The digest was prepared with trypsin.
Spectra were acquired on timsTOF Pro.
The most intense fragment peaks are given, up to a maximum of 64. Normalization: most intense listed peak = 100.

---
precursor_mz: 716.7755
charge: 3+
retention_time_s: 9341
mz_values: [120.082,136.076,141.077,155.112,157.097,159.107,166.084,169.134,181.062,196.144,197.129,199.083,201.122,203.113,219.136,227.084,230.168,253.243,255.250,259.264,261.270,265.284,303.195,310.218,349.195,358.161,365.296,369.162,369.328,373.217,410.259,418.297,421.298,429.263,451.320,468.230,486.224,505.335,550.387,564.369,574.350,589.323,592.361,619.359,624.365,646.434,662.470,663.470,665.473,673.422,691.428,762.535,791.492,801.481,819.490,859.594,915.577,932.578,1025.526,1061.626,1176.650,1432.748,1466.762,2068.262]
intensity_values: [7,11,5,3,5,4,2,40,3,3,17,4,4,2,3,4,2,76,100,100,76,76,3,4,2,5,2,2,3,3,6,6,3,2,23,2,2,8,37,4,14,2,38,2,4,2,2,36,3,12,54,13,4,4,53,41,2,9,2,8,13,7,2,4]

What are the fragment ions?
358.16,internal LED
418.30,b1
451.32,y1
505.34,b2
550.39,y2
564.37,a3
574.35,b3-H2O
592.36,b3
646.43,y3-NH3
663.47,y3
673.42,b4-H2O
691.43,b4
762.54,y4
791.49,a5
801.48,b5-H2O
819.49,b5
859.59,y5
932.58,b6
1061.63,b7
1176.65,b8

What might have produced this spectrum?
{"[TMTpro]-LSSVQLEDLPVIVK[TMTpro]": "99%"}